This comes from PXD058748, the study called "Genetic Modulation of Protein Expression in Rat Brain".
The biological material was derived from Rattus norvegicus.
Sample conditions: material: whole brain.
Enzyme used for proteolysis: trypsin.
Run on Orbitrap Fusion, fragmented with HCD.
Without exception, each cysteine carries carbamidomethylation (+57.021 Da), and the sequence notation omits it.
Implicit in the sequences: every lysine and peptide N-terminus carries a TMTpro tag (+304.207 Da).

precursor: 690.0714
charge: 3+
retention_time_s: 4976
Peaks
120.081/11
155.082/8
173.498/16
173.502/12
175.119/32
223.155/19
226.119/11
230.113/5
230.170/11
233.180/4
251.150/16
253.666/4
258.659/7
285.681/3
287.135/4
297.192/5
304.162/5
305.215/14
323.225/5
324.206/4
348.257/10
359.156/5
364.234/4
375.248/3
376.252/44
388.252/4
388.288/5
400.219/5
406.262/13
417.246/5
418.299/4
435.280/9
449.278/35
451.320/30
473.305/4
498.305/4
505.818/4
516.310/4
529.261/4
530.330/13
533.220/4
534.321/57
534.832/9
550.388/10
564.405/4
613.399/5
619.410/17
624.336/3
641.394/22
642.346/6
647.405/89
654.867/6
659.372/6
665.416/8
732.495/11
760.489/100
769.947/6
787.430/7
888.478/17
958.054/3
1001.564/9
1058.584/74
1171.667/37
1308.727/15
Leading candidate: TQLLHLGLTQELIER
Match probability: 0.99
PTMs: only the fixed ones
Elemental formula: C86[13C]7H159N23[15N]2O27
Calculated mass: 2067.2013 Da
Matched intensity: 71%
Bond coverage: 14 of 14
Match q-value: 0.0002
Residues the ladder does not order: none
Interpreted peaks:
mz,ion
175.119,y1
223.155,LH-CO internal
230.113,TQ internal
251.150,LH internal
287.135,y2-NH3
304.162,y2
305.215,cleaved tag
359.156,TQE internal
364.234,LLH internal
400.219,y3-NH3
406.262,b1
417.246,y3
449.278,b5(2+)
505.818,b6(2+)
516.310,b2-H2O
530.330,y4
534.321,b2
619.410,a3
641.394,b9(2+)
642.346,y5-NH3
647.405,b3
654.867,y11(2+)
659.372,y5
732.495,a4
760.489,b4
769.947,b11(2+)
787.430,y6
888.478,y7
1001.564,y8
1058.584,y9
1171.667,y10
1308.727,y11